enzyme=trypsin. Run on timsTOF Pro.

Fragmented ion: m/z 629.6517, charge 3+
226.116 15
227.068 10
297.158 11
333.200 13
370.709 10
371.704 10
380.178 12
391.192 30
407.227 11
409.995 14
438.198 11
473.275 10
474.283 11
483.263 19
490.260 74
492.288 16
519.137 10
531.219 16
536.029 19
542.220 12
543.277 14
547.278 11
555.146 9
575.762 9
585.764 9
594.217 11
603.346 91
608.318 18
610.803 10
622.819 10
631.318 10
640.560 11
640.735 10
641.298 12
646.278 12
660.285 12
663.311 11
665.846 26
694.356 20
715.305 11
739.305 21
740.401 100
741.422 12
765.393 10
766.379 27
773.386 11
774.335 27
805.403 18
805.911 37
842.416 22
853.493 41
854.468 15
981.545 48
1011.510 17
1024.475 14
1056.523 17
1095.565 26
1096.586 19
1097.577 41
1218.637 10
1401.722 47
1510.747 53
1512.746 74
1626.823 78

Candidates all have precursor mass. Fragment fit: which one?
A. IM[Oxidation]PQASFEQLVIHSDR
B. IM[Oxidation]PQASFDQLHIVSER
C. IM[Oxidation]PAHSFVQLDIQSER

(B)

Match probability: 0.99
Assigned peaks: 740.401 [y6+], 603.346 [y5+], 1626.823 [y14+], 1512.746 [y13-NH3+], 490.260 [y4+], 981.545 [y8+], 1401.722 [y12+], 853.493 [y7+], 391.192 [y3+], 774.335 [b7-NH3+], 665.846 [y11++], 1096.586 [y9+], 805.403 [y14-NH3++], 608.318 [parent-CH4SO+++], 297.158 [int(PQA)], 370.709 [y6++], 765.393 [y13++]